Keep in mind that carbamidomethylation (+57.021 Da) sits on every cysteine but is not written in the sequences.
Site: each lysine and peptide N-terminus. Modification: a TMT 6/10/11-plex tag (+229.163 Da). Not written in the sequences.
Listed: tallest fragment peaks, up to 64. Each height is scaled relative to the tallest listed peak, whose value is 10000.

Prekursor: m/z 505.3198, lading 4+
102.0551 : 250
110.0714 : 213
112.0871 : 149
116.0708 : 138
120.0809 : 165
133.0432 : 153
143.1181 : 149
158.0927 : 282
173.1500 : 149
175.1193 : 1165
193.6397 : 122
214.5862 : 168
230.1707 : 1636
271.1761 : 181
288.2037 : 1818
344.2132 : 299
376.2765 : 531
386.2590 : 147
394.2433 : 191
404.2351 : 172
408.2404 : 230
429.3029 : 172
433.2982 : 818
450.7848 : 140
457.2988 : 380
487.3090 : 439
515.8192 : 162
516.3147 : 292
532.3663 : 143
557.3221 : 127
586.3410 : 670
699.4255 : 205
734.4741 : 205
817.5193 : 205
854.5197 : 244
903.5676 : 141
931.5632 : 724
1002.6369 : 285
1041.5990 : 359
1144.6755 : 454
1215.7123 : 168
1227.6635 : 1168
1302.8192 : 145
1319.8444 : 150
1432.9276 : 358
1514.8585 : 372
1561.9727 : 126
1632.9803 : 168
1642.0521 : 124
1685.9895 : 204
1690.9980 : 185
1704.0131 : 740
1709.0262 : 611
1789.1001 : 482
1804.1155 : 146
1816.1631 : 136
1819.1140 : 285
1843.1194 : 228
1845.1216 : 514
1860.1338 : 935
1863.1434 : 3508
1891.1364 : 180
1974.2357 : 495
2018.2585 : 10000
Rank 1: GGIEIVKEKTTR
Assignment confidence: fairly high, 90%
Chemical formula: C81[13C]12H163N20[15N]3O25
Calculated monoisotopic mass: 2017.2504 Da
Mass error: -0.2 ppm
Matched intensity: 45%
Bond coverage: 7 of 11
Protein: Serine/threonine-protein kinase PRP4 homolog (PRP4K, Q13523)
Protein positions: 203-214
Protein's organism: Homo sapiens
Order taken from the database: G1-G2, V6-E8
Fragment assignments: imm(E) at 102.0551 | imm(R-NH3) at 112.0871 | y1-NH3 at 158.0927 | y1 at 175.1193 | whole tag at 230.1707 | b2 at 344.2132 | a3 at 429.3029 | b3 at 457.2988 | b4 at 586.3410 | b5 at 699.4255 | y4 at 734.4741 | y7-NH3 at 1302.8192 | y7 at 1319.8444 | y8 at 1432.9276 | y9 at 1561.9727 | b9 at 1642.0521 | prec at 2018.2585

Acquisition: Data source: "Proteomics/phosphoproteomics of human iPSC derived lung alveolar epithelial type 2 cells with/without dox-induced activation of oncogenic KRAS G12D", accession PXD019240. The sample is from Homo sapiens. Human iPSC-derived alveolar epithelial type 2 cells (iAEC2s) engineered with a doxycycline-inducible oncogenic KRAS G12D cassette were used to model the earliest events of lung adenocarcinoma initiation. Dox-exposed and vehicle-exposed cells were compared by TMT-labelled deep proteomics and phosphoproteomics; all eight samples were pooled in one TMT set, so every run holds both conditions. Sample details: strain: iPSC line with NKX2-1 GFP and SFTPC tdTomato reporters; material: iPSC-derived alveolar epithelial type 2 cells; genotype: doxycycline-inducible KRAS G12D in AAVS1; extract: whole proteome; tmt mix: doxycycline vs vehicle. The digest was prepared with trypsin. These spectra were measured on Q Exactive HF-X. Fragment m/z values are singly charged equivalents where a charge could be assigned, and as recorded otherwise.